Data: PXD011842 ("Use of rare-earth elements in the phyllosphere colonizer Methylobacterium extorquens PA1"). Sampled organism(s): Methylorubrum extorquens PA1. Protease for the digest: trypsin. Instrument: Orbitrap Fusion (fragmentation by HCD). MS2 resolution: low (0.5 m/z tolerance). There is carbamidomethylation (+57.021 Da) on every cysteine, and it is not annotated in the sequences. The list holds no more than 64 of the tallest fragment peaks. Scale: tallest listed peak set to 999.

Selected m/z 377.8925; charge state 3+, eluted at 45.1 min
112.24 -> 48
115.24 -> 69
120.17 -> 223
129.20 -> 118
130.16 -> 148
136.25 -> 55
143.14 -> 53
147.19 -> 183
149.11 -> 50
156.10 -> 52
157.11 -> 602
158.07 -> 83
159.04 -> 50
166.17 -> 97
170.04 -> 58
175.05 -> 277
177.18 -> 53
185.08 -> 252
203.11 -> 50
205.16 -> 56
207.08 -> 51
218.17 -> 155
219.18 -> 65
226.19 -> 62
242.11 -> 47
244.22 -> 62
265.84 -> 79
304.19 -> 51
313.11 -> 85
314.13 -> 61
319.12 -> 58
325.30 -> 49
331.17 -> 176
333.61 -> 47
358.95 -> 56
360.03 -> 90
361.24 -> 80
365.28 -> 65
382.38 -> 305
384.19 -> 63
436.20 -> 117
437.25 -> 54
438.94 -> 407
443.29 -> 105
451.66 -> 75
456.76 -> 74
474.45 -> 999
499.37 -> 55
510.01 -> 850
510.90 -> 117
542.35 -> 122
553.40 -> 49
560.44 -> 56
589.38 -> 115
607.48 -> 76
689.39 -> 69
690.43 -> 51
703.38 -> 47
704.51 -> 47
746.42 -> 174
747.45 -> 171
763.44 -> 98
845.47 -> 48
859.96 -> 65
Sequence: LAALGFVERR 99%
Elemental formula: C51H86N16O13
Theoretical neutral mass: 1130.6560 Da
Precursor mass error: -0.3 ppm
Intensity explained: 57%
Backbone bonds with an ion: 6 of 9
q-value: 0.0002
Measured neutral mass: 1130.656 Da
What each peak is:
imm(F): 120.17
a2 or y1-H2O: 157.11
y2++: 166.17
y1: 175.05
b2: 185.08
y2-H2O: 313.11
y2: 331.17
y6++: 382.38
y7++: 438.94
y3-NH3: 443.29
y8++: 474.45
y9++: 510.01
y4-NH3: 542.35
y6-NH3: 746.42
y6: 763.44